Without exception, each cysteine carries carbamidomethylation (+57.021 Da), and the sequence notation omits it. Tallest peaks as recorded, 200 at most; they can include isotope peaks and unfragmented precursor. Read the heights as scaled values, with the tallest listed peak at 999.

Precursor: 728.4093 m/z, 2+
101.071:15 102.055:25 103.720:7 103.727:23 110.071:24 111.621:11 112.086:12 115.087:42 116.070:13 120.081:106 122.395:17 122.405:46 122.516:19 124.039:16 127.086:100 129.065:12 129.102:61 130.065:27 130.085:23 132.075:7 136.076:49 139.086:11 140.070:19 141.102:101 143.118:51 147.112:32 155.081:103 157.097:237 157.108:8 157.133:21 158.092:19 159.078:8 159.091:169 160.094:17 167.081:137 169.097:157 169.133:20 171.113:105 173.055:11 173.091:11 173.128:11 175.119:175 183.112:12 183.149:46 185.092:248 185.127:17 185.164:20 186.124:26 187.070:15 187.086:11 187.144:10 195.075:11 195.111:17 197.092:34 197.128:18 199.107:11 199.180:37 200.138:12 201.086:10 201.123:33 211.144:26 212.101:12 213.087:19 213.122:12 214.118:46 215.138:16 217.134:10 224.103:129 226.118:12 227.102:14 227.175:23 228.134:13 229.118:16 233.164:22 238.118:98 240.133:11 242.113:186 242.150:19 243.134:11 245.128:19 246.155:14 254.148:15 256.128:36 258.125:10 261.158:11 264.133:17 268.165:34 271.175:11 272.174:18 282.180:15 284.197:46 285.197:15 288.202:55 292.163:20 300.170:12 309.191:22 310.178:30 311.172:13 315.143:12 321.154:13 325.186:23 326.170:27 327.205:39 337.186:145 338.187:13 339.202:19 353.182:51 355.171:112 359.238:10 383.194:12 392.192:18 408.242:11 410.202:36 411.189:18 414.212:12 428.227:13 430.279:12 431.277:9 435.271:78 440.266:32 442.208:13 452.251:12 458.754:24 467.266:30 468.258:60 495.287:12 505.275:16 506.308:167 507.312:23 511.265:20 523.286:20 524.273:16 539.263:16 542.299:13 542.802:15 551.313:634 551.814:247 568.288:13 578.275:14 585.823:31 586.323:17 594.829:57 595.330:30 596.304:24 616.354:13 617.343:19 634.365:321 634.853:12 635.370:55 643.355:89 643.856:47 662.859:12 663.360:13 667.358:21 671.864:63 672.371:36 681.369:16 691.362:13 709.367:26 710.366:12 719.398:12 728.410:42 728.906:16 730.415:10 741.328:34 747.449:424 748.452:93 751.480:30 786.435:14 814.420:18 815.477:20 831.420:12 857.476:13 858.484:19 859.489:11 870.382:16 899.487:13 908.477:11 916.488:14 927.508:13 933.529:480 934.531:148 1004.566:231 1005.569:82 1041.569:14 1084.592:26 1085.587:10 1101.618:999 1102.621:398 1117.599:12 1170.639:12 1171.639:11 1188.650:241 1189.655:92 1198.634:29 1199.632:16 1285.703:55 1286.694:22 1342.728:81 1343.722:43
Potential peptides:
1) IGPSPAWLQAFLR: 99%
Order not fixed by the main ion series: none
Assignments:
* 101.071 = imm(Q)
* 112.086 = imm(R-17)
* 120.081 = imm(F)
* 127.086 = int. GP-28
* 141.102 = int. PA-28
* 143.118 = a2
* 155.081 = int. GP
* 157.097 = int. PS-28
* 157.108 = y1-18
* 158.092 = y1-17
* 159.091 = imm(W)
* 160.094 = imm(W) isotope
* 167.081 = int. PS-18
* 169.097 = int. PA
* 171.113 = b2
* 175.119 = y1
* 185.092 = int. PS
* 224.103 = int. GPS-18
* 233.164 = int. FL-28
* 238.118 = int. SPA-18
* 242.113 = int. GPS
* 242.150 = int. LQ
* 256.128 = int. SPA
* 258.125 = int. AW
* 261.158 = int. FL
* 268.165 = b3
* 271.175 = y2-17
* 272.174 = int. WL-28
* 288.202 = y2
* 300.170 = int. WL
* 337.186 = b4-18
* 338.187 = b4-18 isotope
* 353.182 = int. PSPA
* 428.227 = int. WLQ
* 435.271 = y3
* 442.208 = int. SPAW
* 452.251 = b5
* 458.754 = y7-17(2+)
* 467.266 = y7(2+)
* 468.258 = int. PAWL
* 505.275 = b6-18
* 506.308 = y4
* 507.312 = y4 isotope
* 523.286 = b6
* 539.263 = int. PSPAW
* 542.802 = y9-17(2+)
* 551.313 = y9(2+)
* 551.814 = y9(2+) isotope
* 585.823 = y10-18(2+)
* 586.323 = y10-18(2+) isotope
* 594.829 = y10(2+)
* 595.330 = y10(2+) isotope
* 617.343 = y5-17
* 634.365 = y5
* 635.370 = y5 isotope
* 643.355 = y11(2+)
* 643.856 = y11(2+) isotope
* 662.859 = y12-18(2+)
* 663.360 = y12-18(2+) isotope
* 667.358 = int. PAWLQA
* 671.864 = y12(2+)
* 672.371 = y12(2+) isotope
* 681.369 = a7
* 691.362 = b7-18
* 709.367 = b7
* 710.366 = b7 isotope
* 719.398 = parent-18(2+)
* 728.410 = parent(2+)
* 728.906 = parent(2+) isotope
* 747.449 = y6
* 748.452 = y6 isotope
* 933.529 = y7
* 934.531 = y7 isotope
* 1004.566 = y8
* 1005.569 = y8 isotope
* 1084.592 = y9-17
* 1085.587 = y9-17 isotope
* 1101.618 = y9
* 1102.621 = y9 isotope
* 1170.639 = y10-18
* 1171.639 = y10-18 isotope
* 1188.650 = y10
* 1189.655 = y10 isotope
* 1285.703 = y11
* 1342.728 = y12
* 1343.722 = y12 isotope

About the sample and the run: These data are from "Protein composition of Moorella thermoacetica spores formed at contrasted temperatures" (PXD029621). The sample is from Moorella thermoacetica ATCC 39073. The study asks how sporulation temperature affects the structure and protein composition of Moorella thermoacetica spores. Spores were produced at the optimal (55 °C) or low-limit (45 °C) temperature, and total spore protein extracts were compared by label-free shotgun proteomics on three biological replicates per temperature. Spores lysed by bead beating, proteins given a short SDS-PAGE migration and in-gel trypsin digestion; nanoLC C18 75-min gradient on a Q Exactive Plus, data-dependent HCD, label-free spectral counting. Experimental condition: strain: ATCC 39073; material: spores; treatment: sporulation at 55 °C; medium: meat liver agar; extract: total spore protein extract. The digesting enzyme was trypsin. Acquisition: HCD on Exactive Plus.